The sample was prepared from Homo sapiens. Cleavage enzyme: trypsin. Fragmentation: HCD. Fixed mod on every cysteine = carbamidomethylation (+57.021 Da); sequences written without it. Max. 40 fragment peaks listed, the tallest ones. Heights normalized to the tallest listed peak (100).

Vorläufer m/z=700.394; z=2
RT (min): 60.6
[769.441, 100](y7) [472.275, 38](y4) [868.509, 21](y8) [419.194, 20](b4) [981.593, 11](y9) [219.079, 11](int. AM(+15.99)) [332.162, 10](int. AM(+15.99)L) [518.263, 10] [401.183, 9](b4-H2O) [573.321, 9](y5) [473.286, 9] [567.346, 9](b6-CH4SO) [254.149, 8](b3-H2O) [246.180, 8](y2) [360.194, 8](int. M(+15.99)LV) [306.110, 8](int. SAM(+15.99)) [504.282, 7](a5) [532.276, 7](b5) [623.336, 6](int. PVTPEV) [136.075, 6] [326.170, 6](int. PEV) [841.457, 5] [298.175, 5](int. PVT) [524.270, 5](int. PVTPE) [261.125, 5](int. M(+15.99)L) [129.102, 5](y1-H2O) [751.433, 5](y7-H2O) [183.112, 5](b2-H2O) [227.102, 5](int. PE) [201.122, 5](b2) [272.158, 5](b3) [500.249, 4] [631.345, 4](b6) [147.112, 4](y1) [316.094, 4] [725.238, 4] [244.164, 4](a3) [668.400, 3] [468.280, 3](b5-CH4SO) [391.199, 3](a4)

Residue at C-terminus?
K, that is, lysine.

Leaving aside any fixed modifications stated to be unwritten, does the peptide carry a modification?
Yes (oxidation on M4).

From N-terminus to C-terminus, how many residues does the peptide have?
13 amino acid residues.

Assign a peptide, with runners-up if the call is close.
LSAM(+15.99)LVPVTPEVK 0.99

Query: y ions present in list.
y1, y2, y4, y5, y7, y8 and y9.